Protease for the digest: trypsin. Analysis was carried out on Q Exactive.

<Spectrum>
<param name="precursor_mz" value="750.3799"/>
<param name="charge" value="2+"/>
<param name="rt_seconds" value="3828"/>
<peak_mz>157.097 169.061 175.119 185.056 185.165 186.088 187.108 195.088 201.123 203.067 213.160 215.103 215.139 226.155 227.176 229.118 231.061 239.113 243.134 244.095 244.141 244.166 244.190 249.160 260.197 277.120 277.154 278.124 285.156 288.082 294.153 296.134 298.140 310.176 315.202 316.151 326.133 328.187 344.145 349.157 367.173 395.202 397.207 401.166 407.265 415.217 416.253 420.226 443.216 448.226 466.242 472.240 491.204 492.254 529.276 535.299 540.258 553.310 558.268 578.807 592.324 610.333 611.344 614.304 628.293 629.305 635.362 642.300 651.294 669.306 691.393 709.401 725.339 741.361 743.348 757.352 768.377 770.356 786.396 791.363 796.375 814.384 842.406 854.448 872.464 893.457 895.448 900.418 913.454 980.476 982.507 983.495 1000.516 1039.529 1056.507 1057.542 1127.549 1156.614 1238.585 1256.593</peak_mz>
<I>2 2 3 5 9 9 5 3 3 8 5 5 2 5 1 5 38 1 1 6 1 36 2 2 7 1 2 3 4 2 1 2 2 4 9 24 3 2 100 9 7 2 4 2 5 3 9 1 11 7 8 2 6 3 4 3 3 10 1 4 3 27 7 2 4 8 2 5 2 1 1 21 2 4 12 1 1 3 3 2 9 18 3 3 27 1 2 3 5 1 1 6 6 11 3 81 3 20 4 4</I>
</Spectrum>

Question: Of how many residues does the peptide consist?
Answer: Residues: 14.

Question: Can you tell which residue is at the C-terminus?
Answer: Lysine, symbol K.

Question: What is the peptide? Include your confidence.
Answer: DDLVGQYVGHTAPK
How sure: firm, 99%
Competing matches: none close

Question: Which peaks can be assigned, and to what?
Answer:
344.145 b3
1057.542 y10
231.061 b2
244.166 y2
872.464 y8
610.333 y6
316.151 a3
709.401 y7
1156.614 y11
1039.529 y10-H2O
443.216 b4
553.310 y5
416.253 y4
315.202 y3
185.165 int(LV-CO)
186.088 int(GQ)
203.067 a2
367.173 int(GHTA)
983.495 y9-NH3
1000.516 y9
226.155 y2-H2O
213.160 int(LV)
229.118 int(DL)
285.156 int(VGQ)
578.807 y11++
529.276 y10++
1256.593 b12
628.293 b6
1238.585 b12-H2O
326.133 b3-H2O
535.299 y5-H2O
492.254 y9-NH3++
592.324 y6-H2O
201.123 int(DL-CO)
195.088 int(GH)
854.448 y8-H2O
278.124 int(GHT-H2O)
415.217 a4
791.363 b7
328.187 int(DLV)
395.202 int(VGHT)
157.097 int(VG)
296.134 int(GHT)
691.393 y7-H2O
982.507 y9-H2O
239.113 int(HT)

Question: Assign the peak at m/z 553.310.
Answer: The identity of the m/z 553.310 peak is y5: the last 5 residues (HTAPK), charge 1+.

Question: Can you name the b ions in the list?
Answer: b2, b3, b4, b6, b7 and b12.

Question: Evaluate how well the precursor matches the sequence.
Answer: m/z calculated: 750.3781. Resulting error: +2.4 ppm.